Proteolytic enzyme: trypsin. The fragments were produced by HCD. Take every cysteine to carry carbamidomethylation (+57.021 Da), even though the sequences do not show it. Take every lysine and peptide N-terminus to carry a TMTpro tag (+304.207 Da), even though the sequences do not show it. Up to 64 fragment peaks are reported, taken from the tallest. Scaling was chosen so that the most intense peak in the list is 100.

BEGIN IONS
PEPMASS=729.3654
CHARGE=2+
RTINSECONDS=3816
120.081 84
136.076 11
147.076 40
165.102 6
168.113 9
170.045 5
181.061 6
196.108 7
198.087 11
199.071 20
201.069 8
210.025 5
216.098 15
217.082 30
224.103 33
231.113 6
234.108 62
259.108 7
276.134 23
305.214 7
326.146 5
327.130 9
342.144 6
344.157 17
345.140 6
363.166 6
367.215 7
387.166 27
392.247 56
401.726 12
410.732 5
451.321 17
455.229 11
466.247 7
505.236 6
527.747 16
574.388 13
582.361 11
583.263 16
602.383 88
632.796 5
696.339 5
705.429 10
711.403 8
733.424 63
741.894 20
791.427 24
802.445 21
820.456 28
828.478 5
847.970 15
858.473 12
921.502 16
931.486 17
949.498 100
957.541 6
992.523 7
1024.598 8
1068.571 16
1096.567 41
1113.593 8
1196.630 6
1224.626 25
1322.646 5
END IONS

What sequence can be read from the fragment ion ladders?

Given a precursor m/z of 729.3654 and a charge of 2+, the neutral mass equals 1456.716 Da.

Starting from a proton (1.007), the b series reads from the N-terminus:
b1 392.247: +391.240 = S with the terminal +304.21
b3 602.383: +210.136 = maybe L/I + P; order not shown
b4 733.424: +131.041 = M
b5 820.456: +87.032 = S
b6 949.498: +129.042 = E
b7 1096.567: +147.069 = F
b8 1224.626: +128.059 = Q
How far from the last b ion to MH+ minus water? 215.09 = maybe N + T, or Q + S; order not shown

From these steps alone: S{210.136}MSEFQ{215.09}.

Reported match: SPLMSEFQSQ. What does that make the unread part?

210.136: PL, 210.137 by calculation
215.09: SQ, 215.091 by calculation
Peptide mass: 1456.719 Da (calculated).

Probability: 0.99
Labelled peaks: 120.081: imm F; 147.076: y1; 216.098: y2-H2O; 217.082: y2-NH3; 234.108: y2; 276.134: internal FQ; 305.214: cleaved tag; 344.157: y3-H2O; 345.140: y3-NH3; 363.166: internal FQS; 392.247: b1; 574.388: a3; 602.383: b3; 705.429: a4; 733.424: b4; 802.445: b5-H2O; 820.456: b5; 921.502: a6; 931.486: b6-H2O; 949.498: b6; 1068.571: a7; 1096.567: b7; 1196.630: a8; 1224.626: b8